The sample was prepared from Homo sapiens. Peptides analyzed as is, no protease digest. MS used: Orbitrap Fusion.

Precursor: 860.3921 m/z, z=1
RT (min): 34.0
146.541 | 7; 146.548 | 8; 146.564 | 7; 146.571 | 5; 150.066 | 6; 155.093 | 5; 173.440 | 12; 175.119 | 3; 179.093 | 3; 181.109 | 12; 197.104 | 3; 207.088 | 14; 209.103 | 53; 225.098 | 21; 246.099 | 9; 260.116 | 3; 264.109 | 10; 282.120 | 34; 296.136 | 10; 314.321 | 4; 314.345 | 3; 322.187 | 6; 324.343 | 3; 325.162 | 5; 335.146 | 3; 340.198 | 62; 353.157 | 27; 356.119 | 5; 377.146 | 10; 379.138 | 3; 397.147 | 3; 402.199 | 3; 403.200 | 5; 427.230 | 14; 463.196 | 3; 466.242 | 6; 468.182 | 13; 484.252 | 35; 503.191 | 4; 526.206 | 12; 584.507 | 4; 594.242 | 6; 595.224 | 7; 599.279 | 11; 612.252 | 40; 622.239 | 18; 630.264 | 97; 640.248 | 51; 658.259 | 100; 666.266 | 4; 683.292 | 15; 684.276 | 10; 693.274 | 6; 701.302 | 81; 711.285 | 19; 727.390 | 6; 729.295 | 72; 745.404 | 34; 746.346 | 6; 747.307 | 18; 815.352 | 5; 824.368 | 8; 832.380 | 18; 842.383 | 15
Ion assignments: 264.109 int(GSH-H2O) | 282.120 int(GSH) | 296.136 int(SHA) | 322.187 y3-H2O | 340.198 y3 | 353.157 int(GSHA) | 377.146 b4 | 397.147 int(DGSH) | 427.230 y4 | 466.242 y5-H2O | 484.252 y5 | 503.191 b6-H2O | 599.279 y6 | 630.264 a7 | 640.248 b7-H2O | 658.259 b7 | 701.302 a8 | 711.285 b8-H2O | 729.295 b8 | 746.346 y7 | 842.383 precursor-H2O
Top candidate: GGFDGSHAI (99%)
Modified residues: none | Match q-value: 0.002 | Source protein: Influenza virus NS1A-binding protein (IVNS1ABP, Q9Y6Y0) | Protein's organism: Homo sapiens